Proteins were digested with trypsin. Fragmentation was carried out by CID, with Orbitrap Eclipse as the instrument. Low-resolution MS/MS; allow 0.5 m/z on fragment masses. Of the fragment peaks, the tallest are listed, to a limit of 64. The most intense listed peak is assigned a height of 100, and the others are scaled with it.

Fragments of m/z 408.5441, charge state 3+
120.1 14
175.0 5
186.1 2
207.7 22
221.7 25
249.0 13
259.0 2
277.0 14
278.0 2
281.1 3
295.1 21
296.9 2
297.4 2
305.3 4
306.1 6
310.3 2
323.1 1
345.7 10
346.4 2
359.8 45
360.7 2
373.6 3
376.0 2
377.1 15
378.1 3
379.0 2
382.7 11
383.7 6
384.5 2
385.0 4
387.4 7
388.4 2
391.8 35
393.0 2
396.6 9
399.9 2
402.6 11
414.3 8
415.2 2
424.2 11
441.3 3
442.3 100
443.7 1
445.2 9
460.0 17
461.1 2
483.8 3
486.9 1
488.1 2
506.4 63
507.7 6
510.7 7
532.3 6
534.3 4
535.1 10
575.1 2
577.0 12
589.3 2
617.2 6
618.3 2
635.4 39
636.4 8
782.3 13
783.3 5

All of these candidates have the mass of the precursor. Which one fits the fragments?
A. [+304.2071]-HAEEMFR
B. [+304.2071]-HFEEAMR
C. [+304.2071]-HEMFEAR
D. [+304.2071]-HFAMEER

Choice B ([+304.2071]-HFEEAMR). The b and y ions that match come to 5 for A, 14 for B, 5 for C and 10 for D.

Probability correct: 0.99
Peak annotations:
120.1  F immonium
175.0  y(1)
221.7  b(1)(2+)
295.1  b(2)(2+)
306.1  y(2)
359.8  b(3)(2+)
377.1  y(3)
378.1  y(3)+i
382.7  y(6)-H2O(2+)
391.8  y(6)(2+)
402.6  prec-H2O(3+)
414.3  a(1)
424.2  b(4)(2+)
442.3  b(1)
460.0  b(5)(2+)
506.4  y(4)
589.3  b(2)
635.4  y(5)
636.4  y(5)+i
782.3  y(6)
783.3  y(6)+i